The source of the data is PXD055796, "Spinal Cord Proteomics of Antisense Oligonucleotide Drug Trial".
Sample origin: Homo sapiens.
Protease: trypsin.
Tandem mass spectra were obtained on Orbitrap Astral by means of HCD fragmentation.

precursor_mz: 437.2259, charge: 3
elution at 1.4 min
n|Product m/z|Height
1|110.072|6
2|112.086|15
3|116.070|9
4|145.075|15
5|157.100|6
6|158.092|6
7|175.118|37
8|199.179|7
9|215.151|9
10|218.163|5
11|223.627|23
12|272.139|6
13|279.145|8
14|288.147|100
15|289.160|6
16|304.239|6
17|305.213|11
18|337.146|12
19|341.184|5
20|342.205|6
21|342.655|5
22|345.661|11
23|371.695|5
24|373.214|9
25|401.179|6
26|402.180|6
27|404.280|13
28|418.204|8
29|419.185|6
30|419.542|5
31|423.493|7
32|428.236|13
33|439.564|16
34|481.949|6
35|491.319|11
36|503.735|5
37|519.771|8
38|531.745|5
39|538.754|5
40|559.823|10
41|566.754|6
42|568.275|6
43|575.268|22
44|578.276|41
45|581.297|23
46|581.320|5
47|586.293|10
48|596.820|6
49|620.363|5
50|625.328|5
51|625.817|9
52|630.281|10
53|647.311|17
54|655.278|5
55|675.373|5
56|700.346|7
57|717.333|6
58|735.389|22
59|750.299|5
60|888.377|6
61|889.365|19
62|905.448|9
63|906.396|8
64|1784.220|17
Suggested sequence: [TMTpro]-VSEDERDR - very strong, 98%
Matched intensity: 46%
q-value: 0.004
Source protein: Isoform 6 of Tropomyosin alpha-1 chain (TPM1, P09493-6)
Location: 52-59
Neutral mass: 1308.656 Da
Residues the ladder does not order: R6-D7
Assigned peaks:
  112.086 Imm-R-NH3
  158.092 y1-NH3
  175.118 y1
  223.627 y3++
  272.139 y2-H2O
  279.145 y4-H2O++
  288.147 y4++
  305.213 cleaved tag
  337.146 y5-NH3++
  345.661 y5++
  401.179 y6-H2O++
  404.280 b1
  428.236 y3-H2O
  491.319 b2
  568.275 b7++
  620.363 b3
  735.389 b4
  888.377 y7-H2O
  889.365 y7-NH3
  906.396 y7